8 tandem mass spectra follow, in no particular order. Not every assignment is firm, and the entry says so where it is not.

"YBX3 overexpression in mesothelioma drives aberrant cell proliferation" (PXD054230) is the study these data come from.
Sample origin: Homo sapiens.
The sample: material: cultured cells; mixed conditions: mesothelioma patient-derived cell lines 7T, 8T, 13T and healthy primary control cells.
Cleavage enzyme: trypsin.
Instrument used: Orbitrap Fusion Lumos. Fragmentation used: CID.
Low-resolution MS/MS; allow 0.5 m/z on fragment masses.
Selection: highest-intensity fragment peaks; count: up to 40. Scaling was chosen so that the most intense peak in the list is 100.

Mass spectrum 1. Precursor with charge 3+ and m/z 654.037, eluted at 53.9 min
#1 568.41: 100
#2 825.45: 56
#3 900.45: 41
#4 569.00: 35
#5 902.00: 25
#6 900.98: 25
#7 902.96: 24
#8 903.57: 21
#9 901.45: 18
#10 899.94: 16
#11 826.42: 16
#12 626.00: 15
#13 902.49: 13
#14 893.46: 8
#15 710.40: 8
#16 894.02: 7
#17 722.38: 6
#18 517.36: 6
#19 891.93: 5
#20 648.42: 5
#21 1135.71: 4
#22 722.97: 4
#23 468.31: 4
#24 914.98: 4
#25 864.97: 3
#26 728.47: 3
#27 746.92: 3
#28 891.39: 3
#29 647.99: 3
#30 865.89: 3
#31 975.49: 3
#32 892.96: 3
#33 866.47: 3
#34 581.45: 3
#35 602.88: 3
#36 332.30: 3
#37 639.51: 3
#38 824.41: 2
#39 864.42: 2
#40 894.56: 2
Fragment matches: y4 517.36 | y7 1135.71 | y7++ 568.41 | y8++ 626.00 | y10++ 746.92 | b1 468.31 | b2 581.45 | b3 710.40 | b4 825.45 | b7++ 722.38 | b10++ 893.46 | b5-H2O 864.42 | b4 13C 826.42
ID: [+304.2071]-YLEN[+0.9840]GK[+304.2071]ETLQR 98%
PTMs: a TMTpro tag on the N-terminus, deamidation on N4 and a TMTpro tag on K6
Monoisotopic mass: 1959.0922 Da
Intensity explained: 45%
Cleavages seen: 6 of 10
Neutral mass: 1959.089 Da

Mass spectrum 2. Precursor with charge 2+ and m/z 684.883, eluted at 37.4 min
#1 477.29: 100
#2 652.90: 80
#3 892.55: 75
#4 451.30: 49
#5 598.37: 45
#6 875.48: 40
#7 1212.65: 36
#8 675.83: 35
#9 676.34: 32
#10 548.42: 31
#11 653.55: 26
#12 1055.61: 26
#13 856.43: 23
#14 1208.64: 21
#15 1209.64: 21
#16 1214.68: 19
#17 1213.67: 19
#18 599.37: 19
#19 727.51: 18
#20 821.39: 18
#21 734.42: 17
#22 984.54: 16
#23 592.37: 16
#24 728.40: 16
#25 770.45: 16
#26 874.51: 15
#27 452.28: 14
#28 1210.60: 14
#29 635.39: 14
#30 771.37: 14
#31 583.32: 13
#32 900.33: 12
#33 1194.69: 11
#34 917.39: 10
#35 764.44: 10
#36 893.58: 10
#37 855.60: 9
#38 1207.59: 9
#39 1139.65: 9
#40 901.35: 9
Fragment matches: y1 451.30 | y2 548.42 | y3 635.39 | y4 764.44 | y5 892.55 | b2 477.29 | b4 734.42 | b5 821.39 | y5-H2O 874.51 | y5-NH3 875.48 | parent-H2O++ 675.83 | y1 13C 452.28 | y5 13C 893.58
ID: [+304.2071]-GN[+0.9840]QESPK[+304.2071] 98%
PTMs: a TMTpro tag on the N-terminus, deamidation on N2 and a TMTpro tag on K7
Monoisotopic mass: 1367.7542 Da
Intensity explained: 43%
Cleavages seen: 5 of 6
Neutral mass: 1367.751 Da

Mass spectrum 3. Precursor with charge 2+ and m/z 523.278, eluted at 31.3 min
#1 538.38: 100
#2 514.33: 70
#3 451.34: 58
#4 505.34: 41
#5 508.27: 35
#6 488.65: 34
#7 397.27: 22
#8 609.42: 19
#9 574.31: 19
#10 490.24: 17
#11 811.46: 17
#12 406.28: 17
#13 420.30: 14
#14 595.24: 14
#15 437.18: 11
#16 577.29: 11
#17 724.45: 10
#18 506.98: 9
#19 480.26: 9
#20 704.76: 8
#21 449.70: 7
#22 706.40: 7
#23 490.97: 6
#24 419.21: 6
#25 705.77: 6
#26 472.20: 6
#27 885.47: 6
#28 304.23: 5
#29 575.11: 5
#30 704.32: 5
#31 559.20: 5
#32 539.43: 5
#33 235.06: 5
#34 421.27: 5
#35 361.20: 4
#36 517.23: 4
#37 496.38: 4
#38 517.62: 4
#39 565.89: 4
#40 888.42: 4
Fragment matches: y1 451.34 | y2 538.38 | y3 609.42 | y4 724.45 | y5 811.46 | y5++ 406.28 | y6++ 449.70 | b2 235.06 | b4 437.18 | b5 508.27 | b6 595.24 | y4-H2O 706.40 | y5-H2O++ 397.27 | b3-H2O 304.23 | b4-H2O 419.21 | b5-H2O 490.24 | b6-H2O 577.29 | a5 480.26 | parent-H2O++ 514.33 | y2 13C 539.43
ID: FSSDASK[+304.2071] 99%
PTMs: a TMTpro tag on K7
Monoisotopic mass: 1044.5412 Da
Intensity explained: 70%
Cleavages seen: 6 of 6
Neutral mass: 1044.541 Da

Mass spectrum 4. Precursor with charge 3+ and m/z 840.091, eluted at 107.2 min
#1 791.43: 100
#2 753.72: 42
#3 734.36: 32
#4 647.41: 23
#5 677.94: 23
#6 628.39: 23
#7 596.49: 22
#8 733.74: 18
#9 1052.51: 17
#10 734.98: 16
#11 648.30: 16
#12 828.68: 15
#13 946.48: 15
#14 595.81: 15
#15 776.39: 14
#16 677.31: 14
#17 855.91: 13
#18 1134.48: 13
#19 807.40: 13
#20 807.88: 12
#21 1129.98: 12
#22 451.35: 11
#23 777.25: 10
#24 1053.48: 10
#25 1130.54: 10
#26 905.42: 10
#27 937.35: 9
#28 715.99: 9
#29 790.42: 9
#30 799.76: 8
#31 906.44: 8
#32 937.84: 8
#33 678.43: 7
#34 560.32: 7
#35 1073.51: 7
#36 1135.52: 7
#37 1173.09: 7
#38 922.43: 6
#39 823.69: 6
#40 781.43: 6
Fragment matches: y5 647.41 | y6 776.39 | y7 905.42 | y8 1052.51 | b10++ 560.32 | b11++ 595.81 | b12++ 677.31 | b13++ 733.74 | b14++ 807.40 | y8 13C 1053.48
ID: [+304.2071]-MGGLAAGADAAYIFEEPFDIR 90%
PTMs: a TMTpro tag on the N-terminus
Monoisotopic mass: 2517.2535 Da
Intensity explained: 22%
Cleavages seen: 7 of 20
Neutral mass: 2517.251 Da
Termini: one end was not made by the enzyme

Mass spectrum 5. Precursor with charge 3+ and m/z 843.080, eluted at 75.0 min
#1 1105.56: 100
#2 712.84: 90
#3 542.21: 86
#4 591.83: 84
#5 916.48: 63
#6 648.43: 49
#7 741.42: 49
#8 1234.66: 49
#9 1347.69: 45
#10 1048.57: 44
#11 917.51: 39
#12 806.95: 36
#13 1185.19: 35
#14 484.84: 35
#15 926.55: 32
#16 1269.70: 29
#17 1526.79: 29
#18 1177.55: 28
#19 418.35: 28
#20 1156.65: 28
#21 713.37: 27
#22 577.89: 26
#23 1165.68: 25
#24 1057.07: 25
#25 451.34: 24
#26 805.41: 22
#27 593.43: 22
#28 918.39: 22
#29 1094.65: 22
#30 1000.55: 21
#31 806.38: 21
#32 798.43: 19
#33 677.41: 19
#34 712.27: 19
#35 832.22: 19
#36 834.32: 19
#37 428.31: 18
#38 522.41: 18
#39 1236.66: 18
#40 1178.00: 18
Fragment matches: y7 834.32 | b7 916.48 | b20++ 1177.55 | b7 13C 917.51
ID: [+304.2071]-GSPLN[+0.9840]AAPYGIESMSQDTEVR 40%; or [+304.2071]-WIC[+57.0215]GPDEEDSLGGLTLAAYR 5%
Neutral mass: 2526.218 Da

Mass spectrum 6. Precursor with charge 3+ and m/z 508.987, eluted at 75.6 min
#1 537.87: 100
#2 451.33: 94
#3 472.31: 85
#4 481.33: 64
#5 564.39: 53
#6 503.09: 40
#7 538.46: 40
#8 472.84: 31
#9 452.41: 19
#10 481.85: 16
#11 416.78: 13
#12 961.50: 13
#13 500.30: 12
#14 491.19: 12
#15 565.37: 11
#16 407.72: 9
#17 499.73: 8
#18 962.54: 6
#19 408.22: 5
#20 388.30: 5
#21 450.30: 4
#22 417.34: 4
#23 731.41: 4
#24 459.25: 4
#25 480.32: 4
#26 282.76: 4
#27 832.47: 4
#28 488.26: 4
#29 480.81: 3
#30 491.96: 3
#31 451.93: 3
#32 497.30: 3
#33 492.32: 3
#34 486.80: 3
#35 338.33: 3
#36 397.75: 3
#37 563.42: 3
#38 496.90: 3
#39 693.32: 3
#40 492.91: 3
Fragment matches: y1 451.33 | y2 564.39 | y2++ 282.76 | y3 693.32 | y4++ 397.75 | b4 731.41 | b5 832.47 | b5++ 416.78 | b6 961.50 | b6++ 481.33 | b7++ 537.87 | b5-H2O++ 407.72 | b6-H2O++ 472.31 | parent-H2O+++ 503.09 | y2 13C 565.37 | b6 13C 962.54
ID: [+304.2071]-LLEATELK[+304.2071] 85%
PTMs: a TMTpro tag on the N-terminus and a TMTpro tag on K8
Monoisotopic mass: 1523.9420 Da
Intensity explained: 72%
Cleavages seen: 4 of 7
Neutral mass: 1523.939 Da

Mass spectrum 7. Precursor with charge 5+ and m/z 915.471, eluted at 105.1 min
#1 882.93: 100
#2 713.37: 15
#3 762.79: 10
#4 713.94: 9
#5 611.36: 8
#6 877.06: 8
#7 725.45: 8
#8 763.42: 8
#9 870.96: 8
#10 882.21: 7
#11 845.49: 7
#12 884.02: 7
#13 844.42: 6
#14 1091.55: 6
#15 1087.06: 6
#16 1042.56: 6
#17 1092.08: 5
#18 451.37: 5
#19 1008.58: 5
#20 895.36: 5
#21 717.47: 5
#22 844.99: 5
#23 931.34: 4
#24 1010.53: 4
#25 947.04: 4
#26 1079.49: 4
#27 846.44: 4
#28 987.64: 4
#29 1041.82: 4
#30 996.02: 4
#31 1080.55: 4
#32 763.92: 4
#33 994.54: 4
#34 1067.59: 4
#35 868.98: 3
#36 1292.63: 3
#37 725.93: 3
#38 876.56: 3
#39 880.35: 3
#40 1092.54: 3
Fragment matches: y1 451.37 | y2 611.36 | y9++ 725.45 | y14++ 996.02 | b4 717.47 | b5 845.49 | b6 1008.58 | b9++ 713.37 | b10++ 762.79
ID: [+304.2071]-EGILQYC[+57.0215]QEVYPELQITNVVEANQPVTIQNWC[+57.0215]K[+304.2071] as its M+1 isotope 50%; or [+304.2071]-EGILQYC[+57.0215]QEVYPELQITN[+0.9840]VVEANQPVTIQNWC[+57.0215]K[+304.2071] 15%; or [+304.2071]-EGILQYC[+57.0215]QEVYPELQITNVVEANQPVTIQN[+0.9840]WC[+57.0215]K[+304.2071] 5%; or [+304.2071]-EGILQYC[+57.0215]QEVYPELQITNVVEAN[+0.9840]QPVTIQNWC[+57.0215]K[+304.2071] 5%
Neutral mass: 4572.319 Da (M+1 peak)

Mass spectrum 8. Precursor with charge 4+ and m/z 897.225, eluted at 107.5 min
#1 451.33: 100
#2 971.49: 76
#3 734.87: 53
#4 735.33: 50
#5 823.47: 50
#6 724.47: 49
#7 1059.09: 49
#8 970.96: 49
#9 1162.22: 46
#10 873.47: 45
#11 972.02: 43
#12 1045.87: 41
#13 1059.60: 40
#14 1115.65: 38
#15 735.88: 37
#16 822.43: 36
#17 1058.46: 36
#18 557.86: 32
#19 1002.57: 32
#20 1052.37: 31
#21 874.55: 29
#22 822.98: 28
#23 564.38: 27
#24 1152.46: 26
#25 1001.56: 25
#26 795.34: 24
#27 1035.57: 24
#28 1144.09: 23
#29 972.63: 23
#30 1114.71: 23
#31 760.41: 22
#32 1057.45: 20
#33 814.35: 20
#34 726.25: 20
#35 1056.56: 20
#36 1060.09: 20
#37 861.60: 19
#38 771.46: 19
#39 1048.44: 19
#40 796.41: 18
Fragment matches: y1 451.33 | y2 564.38 | y3 724.47 | y4 795.34 | y6 1056.56 | y10++ 734.87 | y14++ 971.49 | b4 760.41 | b5 873.47 | b6 1001.56 | b7 1114.71 | b15++ 1058.46 | b5 13C 874.55
ID: [+304.2071]-DVQLLQLC[+57.0215]LQQFPDIPESVTC[+57.0215]AC[+57.0215]LK[+304.2071] as its M+2 isotope 90%
PTMs: a TMTpro tag on the N-terminus, carbamidomethylation on C8, carbamidomethylation on C21, carbamidomethylation on C23 and a TMTpro tag on K25
Monoisotopic mass: 3582.8745 Da
Intensity explained: 38%
Cleavages seen: 11 of 24
Neutral mass: 3584.871 Da (M+2 peak)